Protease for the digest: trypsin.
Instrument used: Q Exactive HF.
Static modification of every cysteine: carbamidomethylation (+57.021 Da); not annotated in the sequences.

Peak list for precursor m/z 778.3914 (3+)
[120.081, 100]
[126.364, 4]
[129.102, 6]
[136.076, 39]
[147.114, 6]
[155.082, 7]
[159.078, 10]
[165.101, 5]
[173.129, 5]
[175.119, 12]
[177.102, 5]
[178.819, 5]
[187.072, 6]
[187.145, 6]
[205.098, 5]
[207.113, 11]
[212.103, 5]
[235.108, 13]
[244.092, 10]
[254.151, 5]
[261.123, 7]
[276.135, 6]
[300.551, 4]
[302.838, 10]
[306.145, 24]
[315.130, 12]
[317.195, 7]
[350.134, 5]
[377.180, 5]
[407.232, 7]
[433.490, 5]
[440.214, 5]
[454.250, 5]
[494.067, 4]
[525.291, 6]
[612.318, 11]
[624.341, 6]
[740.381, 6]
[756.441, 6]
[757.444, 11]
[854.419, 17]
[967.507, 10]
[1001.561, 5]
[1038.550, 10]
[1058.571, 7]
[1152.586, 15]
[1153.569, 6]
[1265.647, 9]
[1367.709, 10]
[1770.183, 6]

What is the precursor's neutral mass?
The expression (m/z − 1.00728) × 3 evaluates to 2332.152 Da.

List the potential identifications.
- TGFAYADQLTLNALNQSAHAAR | 99%

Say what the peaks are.
120.08 Imm-F, 136.08 Imm-Y, 159.08 b2, 175.12 y1, 177.10 GF-28 internal, 187.07 AD internal, 205.10 GF internal, 207.11 AY-28 internal, 235.11 AY internal, 244.09 DQ internal, 276.14 GFA internal, 306.15 b3, 315.13 ADQ internal, 317.20 y3, 350.13 YAD internal, 377.18 b4, 454.25 y4, 525.29 y5, 612.32 y6, 624.34 y12-18^2+, 740.38 y7, 854.42 y8, 967.51 y9, 1038.55 y10, 1152.59 y11, 1265.65 y12

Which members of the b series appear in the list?
b2, b3 and b4.